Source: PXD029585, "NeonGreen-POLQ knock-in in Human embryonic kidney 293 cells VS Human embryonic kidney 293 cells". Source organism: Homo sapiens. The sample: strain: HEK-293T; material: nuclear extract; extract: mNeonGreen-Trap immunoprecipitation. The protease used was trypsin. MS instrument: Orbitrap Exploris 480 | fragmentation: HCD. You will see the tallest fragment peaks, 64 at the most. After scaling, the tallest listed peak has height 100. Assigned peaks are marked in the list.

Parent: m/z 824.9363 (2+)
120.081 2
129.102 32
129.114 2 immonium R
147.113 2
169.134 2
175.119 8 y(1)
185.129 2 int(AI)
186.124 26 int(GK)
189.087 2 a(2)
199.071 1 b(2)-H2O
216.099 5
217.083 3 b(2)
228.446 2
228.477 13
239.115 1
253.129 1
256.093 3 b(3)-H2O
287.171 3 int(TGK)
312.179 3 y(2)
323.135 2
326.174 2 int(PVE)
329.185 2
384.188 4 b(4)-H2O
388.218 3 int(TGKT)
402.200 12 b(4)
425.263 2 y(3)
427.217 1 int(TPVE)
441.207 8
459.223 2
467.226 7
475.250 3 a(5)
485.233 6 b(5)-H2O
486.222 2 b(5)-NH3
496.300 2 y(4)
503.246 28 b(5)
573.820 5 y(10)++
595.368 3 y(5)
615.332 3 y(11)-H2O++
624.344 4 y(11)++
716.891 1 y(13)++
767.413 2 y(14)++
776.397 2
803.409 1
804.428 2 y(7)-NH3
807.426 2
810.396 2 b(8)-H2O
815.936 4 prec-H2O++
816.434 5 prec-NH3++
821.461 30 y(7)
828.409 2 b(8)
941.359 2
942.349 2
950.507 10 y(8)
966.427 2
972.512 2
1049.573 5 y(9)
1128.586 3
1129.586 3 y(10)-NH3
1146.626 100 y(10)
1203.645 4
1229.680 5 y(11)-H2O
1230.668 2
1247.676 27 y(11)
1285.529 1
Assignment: DTGKTPVEPEVAIHR
How sure: very strong
Calculated mass: 1647.8580 Da
Precursor mass error: +0.0 ppm
Share of listed intensity explained: 76%
Precursor neutral mass: 1647.858 Da
Order not shown by the fragments: G3-K4, P9-E10